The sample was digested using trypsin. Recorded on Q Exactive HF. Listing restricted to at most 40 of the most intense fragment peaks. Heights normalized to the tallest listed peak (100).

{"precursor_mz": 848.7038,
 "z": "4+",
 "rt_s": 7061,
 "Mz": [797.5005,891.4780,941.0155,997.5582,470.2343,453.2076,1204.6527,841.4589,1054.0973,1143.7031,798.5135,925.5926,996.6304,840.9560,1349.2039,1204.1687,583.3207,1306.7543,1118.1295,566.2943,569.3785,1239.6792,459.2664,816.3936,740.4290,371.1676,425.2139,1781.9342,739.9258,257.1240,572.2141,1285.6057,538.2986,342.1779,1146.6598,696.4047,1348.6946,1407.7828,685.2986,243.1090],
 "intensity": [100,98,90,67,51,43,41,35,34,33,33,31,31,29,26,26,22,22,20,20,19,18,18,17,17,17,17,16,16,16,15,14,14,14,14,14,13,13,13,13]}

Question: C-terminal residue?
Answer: Arginine, i.e. R.

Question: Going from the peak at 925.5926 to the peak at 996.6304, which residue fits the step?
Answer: Peak-to-peak difference 71.0378; matches alanine (A), residue mass 71.0371.

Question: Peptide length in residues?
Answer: Peptide length = 33 residues.

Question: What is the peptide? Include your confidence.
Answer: GAQNVIISMAGDGALLVTSDATYFAKPIKGQVR (near certain, 99%)

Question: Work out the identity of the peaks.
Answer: 459.2664 is y4, 797.5005 is y7, 925.5926 is y8, 996.6304 is y9, 1143.7031 is y10, 1306.7543 is y11, 739.9258 is y13++, 840.9560 is y15++, 1781.9342 is y16, 891.4780 is y16++, 941.0155 is y17++, 997.5582 is y18++, 1054.0973 is y19++, 1118.1295 is y21++, 1204.1687 is y23++, 1239.6792 is y24++, 1348.6946 is y26++, 257.1240 is b3, 371.1676 is b4, 470.2343 is b5, 583.3207 is b6, 696.4047 is b7, 1285.6057 is b14, 453.2076 is b5-NH3, 566.2943 is b6-NH3, 243.1090 is int(QN), 342.1779 is int(QNV), 740.4290 is y13++ isotope, 841.4589 is y15++ isotope, 1349.2039 is y26++ isotope

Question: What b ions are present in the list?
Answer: b3, b4, b5, b6, b7 and b14.

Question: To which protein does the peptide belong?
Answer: Tagatose-6-phosphate kinase (fxpB, Q8KWU0), residues 210 to 242; the same sequence is also encoded elsewhere (other genes: 1).

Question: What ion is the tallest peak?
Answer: The peak at m/z 797.5005 is assigned to y7, which represents the last 7 residues (PIKGQVR), charge 1+.